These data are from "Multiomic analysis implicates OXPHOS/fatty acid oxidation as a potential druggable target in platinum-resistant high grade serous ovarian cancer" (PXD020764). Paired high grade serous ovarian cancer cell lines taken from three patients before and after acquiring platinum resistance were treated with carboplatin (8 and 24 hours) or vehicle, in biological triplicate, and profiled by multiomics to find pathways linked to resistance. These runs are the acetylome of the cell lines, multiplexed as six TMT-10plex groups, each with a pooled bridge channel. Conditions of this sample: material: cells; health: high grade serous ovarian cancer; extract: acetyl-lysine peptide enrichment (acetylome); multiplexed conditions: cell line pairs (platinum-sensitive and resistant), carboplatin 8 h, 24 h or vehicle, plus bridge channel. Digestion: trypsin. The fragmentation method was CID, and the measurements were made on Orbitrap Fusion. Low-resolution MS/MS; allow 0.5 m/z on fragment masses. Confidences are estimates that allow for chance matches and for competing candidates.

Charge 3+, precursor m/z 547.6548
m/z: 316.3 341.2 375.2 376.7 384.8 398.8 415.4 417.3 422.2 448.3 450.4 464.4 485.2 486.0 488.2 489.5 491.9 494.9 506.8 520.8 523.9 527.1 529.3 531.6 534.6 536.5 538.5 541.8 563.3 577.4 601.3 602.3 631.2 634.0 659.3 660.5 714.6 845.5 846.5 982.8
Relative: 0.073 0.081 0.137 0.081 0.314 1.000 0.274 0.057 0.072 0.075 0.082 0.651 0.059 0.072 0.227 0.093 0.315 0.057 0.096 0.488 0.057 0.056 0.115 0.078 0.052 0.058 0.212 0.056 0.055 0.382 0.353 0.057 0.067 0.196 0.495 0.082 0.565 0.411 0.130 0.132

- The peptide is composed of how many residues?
  12 residues long.

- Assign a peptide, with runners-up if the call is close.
  1. (tmt)-GQPFHMLLLLSR, probability 99%

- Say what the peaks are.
  375.2  y3
398.8  b5^2
415.4  b2
464.4  b6^2
488.2  y4
491.9  y8^2
520.8  b7^2
541.8  p-18^3
577.4  b8^2
601.3  y5
602.3  y5+i
634.0  b9^2
659.3  b4
660.5  b4+i
714.6  y6
845.5  y7
846.5  y7+i
982.8  y8